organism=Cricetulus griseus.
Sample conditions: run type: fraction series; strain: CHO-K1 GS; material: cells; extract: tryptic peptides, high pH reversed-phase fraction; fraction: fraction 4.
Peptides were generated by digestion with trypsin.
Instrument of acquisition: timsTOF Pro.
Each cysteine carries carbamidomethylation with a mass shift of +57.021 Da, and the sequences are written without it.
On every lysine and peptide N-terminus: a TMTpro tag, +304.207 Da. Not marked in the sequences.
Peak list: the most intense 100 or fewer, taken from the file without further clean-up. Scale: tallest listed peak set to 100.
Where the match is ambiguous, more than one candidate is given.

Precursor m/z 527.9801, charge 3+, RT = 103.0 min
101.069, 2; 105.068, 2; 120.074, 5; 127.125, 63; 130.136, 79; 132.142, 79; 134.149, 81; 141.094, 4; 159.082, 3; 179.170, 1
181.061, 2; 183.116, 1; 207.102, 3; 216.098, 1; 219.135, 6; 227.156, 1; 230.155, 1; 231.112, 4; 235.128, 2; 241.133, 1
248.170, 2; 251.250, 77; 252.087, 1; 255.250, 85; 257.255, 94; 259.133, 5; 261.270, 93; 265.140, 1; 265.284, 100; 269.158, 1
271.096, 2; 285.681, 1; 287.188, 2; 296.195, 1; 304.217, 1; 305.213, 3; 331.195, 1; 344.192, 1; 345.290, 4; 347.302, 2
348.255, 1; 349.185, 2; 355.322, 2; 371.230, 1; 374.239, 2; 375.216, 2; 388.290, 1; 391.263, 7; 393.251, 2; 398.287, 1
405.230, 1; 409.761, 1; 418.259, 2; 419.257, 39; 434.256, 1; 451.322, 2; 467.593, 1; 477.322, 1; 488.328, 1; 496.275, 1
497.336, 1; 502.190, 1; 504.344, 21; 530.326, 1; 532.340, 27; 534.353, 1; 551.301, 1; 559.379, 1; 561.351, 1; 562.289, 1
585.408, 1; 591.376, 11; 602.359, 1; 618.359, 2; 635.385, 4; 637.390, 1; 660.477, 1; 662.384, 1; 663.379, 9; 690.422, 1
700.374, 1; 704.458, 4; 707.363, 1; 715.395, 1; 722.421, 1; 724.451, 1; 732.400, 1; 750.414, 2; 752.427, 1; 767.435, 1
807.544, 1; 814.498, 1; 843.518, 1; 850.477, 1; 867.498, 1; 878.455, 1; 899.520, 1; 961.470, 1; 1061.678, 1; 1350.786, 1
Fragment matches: y(1) +K at 451.322 | y(2) +T[-18.0106] at 534.353 | y(3) +G at 591.376 | y(3)++ at 296.195 | y(4) +L at 704.458 | b(1) +N at 419.257 | b(2) +L at 532.340 | b(3) +M at 663.379 | b(4) +S at 750.414 | b(5) +Q at 878.455 | y(3)-H2O++ at 287.188 | y(5)-H2O at 814.498 | b(4)-H2O at 732.400 | a(1) at 391.263 | a(2) at 504.344 | a(3) at 635.385 | a(4) at 722.421 | a(5) at 850.477 | immonium Q at 101.069 | tag ion at 305.213 | reporter at 127.125 | reporter at 130.136 | reporter at 132.142 | reporter at 134.149
Peptide: NLMSQLGT[-18.0106]K
Confidence: 90%
Modifications: dehydration on T8 | Chemical formula: C57[13C]14H122N14[15N]4O19S | Calculated mass: 1580.9205 Da | Matched intensity: 45% | Organism: Cricetulus griseus | Observed mass: 1580.918 Da